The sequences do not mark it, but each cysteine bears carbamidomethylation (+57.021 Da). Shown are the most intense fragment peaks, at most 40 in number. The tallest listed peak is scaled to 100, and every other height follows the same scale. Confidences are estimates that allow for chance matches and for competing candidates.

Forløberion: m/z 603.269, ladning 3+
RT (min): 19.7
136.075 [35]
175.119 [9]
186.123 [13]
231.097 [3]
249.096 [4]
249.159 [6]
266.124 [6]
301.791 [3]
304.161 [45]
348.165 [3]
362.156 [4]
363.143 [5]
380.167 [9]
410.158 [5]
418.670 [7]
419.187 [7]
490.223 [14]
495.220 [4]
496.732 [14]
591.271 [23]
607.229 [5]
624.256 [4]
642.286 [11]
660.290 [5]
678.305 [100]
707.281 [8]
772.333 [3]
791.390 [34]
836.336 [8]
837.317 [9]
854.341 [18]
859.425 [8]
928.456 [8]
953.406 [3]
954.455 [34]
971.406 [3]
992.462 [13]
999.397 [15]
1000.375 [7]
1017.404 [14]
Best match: QHNPM[Oxidation]TEYLSTADER
Reliability: 99%
Modified residues: oxidation on M5 | Formula: C74H114N22O29S | Monoisotopic mass: 1806.7843 Da | Matched intensity: 81% | Backbone bonds with an ion: 11 of 14 | Observed mass: 1806.785 Da
Fragment assignments: 136.075 (immonium Y) | 175.119 (y1) | 231.097 (internal-TE) | 249.096 (b2-NH3) | 266.124 (b2) | 304.161 (y2) | 362.156 (b3-H2O) | 363.143 (b3-NH3) | 380.167 (b3) | 418.670 (b7-H2O(2+)) | 419.187 (y3) | 490.223 (y4) | 591.271 (y5) | 607.229 (b5-NH3) | 624.256 (b5) | 660.290 (y6-H2O) | 678.305 (y6) | 791.390 (y7) | 836.336 (b7-H2O) | 837.317 (b7-NH3) | 854.341 (b7) | 953.406 (b8-CH4SO) | 954.455 (y8) | 999.397 (b8-H2O) | 1000.375 (b8-NH3) | 1017.404 (b8)

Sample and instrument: Sample from Sordaria macrospora. Experimental condition: strain: R19027 (wild type); genotype: wild type; genome: PRJNA391581; material: mycelium; time: 7 days; medium: BMM liquid medium; method: trypsin digestion, pH 8. The sample was digested using trypsin.